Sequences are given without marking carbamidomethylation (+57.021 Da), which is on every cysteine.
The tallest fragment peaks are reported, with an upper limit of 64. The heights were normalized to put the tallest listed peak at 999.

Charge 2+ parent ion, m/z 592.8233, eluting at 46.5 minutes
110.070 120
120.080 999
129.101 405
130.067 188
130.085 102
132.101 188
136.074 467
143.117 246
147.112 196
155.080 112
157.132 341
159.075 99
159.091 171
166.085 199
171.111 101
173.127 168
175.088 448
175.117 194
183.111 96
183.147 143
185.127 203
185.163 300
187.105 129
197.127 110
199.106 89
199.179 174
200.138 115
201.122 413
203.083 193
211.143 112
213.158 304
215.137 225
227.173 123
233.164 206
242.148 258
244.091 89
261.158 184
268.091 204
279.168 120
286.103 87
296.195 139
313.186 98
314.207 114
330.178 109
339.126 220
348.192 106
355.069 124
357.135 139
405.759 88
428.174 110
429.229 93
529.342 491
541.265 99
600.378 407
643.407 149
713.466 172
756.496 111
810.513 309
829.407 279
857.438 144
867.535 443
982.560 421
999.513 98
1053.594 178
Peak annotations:
y1 +R 175.117
y5 529.342
y6 +A 600.378
y7 +L 713.466
y8 +P 810.513
y8^2 405.759
y9 +G 867.535
y10 +D 982.560
y11 +A 1053.594
b2 +MA 203.083
a2 175.088
internal-LAG 242.148
internal-ADG 244.091
Rank 1: MADGPLAGLLAR
Confidence: almost certain
Runners-up: none in contention
Molecular formula: C51H89N15O15S; Mass error: -5.3 ppm; Bonds covered: 8 of 11; Neutral mass: 1183.632 Da; Residues the ladder does not order: G8-A11

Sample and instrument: Conditions of this sample: organism: human gut metagenome; material: feces (ex vivo cultured gut microbiota). Digestion protease: trypsin. Instrument used: Orbitrap Exploris 480. Fragmentation used: HCD.